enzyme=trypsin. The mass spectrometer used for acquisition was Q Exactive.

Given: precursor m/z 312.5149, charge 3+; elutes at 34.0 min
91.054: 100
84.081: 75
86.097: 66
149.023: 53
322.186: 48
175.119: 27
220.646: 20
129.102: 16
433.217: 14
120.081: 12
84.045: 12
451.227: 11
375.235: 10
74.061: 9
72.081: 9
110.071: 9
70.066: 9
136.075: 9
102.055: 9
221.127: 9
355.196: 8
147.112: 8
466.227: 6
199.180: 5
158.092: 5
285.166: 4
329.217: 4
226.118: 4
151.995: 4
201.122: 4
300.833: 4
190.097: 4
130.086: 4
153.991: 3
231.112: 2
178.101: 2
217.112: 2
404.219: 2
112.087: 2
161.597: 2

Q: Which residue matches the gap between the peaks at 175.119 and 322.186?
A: The spacing of 147.067 matches phenylalanine (F), whose residue mass is 147.068.

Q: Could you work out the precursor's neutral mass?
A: 934.523 Da; that is (m/z − 1.00728) times 3.

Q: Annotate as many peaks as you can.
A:
- 84.081: K-NH3 immonium
- 86.097: L/I immonium
- 322.186: y2
- 175.119: y1
- 129.102: b2++
- 433.217: y3-H2O
- 120.081: F immonium
- 84.045: E-H2O immonium
- 451.227: y3
- 102.055: E immonium
- 355.196: b3-NH3
- 158.092: y1-NH3
- 226.118: y3++
- 178.101: b3-NH3++
- 217.112: y3-H2O++
- 404.219: y6++
- 112.087: R-NH3 immonium
- 161.597: y2++

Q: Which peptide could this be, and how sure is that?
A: KKDLEFR
Chance of being right: 0.99

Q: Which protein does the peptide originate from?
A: Fatty aldehyde dehydrogenase HFD1 (HFD1, Q04458), residues 43 to 49.

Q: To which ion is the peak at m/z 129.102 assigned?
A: m/z 129.102, ion b2++, the first 2 residues (KK), charge 2+.

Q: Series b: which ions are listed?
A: b2.

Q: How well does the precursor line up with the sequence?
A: Calculation gives m/z 312.5151, hence an error of -0.8 ppm.